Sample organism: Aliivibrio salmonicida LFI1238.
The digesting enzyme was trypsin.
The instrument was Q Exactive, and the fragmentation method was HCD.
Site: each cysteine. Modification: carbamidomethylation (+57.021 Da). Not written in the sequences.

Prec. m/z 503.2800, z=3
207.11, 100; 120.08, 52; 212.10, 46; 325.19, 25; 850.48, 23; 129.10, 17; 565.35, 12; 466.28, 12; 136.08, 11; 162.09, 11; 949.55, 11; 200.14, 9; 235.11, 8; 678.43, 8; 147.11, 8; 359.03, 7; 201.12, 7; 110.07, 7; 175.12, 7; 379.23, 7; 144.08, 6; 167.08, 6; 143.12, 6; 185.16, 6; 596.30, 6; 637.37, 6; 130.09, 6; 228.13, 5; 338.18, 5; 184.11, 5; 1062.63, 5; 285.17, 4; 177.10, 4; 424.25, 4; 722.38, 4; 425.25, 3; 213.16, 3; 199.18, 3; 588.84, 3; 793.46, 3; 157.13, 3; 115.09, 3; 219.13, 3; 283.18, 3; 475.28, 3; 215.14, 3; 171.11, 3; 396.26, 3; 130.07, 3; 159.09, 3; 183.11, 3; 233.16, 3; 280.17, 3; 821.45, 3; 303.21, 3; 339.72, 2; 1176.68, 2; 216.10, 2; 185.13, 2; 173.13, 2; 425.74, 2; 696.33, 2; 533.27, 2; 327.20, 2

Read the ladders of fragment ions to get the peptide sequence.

The precursor ion at m/z 503.2800 carries charge 3+, so its neutral mass is 1506.818 Da.

y-ion ladder, read starting at the C-terminus, from H2O plus a proton (19.018):
y1 147.11: +128.09 = K
y2 303.21: +156.10 = R
y3 466.28: +163.07 = Y
y4 565.35: +99.07 = V
y5 678.43: +113.08 = L/I
y6 793.46: +115.03 = D
y7 850.48: +57.02 = G
y8 949.55: +99.07 = V
y9 1062.63: +113.08 = L/I
y10 1176.68: +114.05 = N
Final y -> MH+: 331.15 = a gap (residues unknown)

Partial sequence: [gap 331.15]NLVGDLVYRK. Any L could be I.

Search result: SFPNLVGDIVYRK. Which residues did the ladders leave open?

331.15 Da is SFP, whose residues add up to 331.153.
Peptide mass: 1506.819 Da (calculated).

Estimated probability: 99%
What each peak is:
147.11,y1
303.21,y2
466.28,y3
565.35,y4
283.18,y4²⁺
678.43,y5
339.72,y5²⁺
793.46,y6
850.48,y7
425.74,y7²⁺
949.55,y8
475.28,y8²⁺
1062.63,y9
1176.68,y10
588.84,y10²⁺
637.37,y11²⁺
425.25,y11³⁺
235.11,b2
129.10,y1-H2O
130.09,y1-NH3
207.11,a2
184.11,internal-PN-CO
185.16,internal-LV-CO
200.14,internal-NL-CO
212.10,internal-PN
213.16,internal-LV
228.13,internal-NL
325.19,internal-PNL
327.20,internal-NLV
424.25,internal-PNLV
596.30,internal-PNLVGD
120.08,F immonium
136.08,Y immonium